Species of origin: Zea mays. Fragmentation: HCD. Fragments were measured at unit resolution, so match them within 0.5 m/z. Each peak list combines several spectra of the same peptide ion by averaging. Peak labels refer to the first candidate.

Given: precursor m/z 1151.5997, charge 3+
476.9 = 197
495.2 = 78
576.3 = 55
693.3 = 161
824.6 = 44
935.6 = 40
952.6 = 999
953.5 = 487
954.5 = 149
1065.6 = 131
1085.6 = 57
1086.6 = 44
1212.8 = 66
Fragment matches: 952.6 [y9] | 476.9 [y9++] | 1065.6 [y10] | 1212.8 [y11] | 1085.6 [b11] | 935.6 [y9-NH3] | 953.5 [y9 isotope] | 1086.6 [b11 isotope]
Interpretation: IIATKPADGAM(ox)INYVEGDMFSFIPPAQTVVLK
Confidence: 0.35
Other possibilities: IIATKPADGAMINYVEGDM(ox)FSFIPPAQTVVLK 0.25; other 0.40
Too few site-determining ions to place the modification firmly.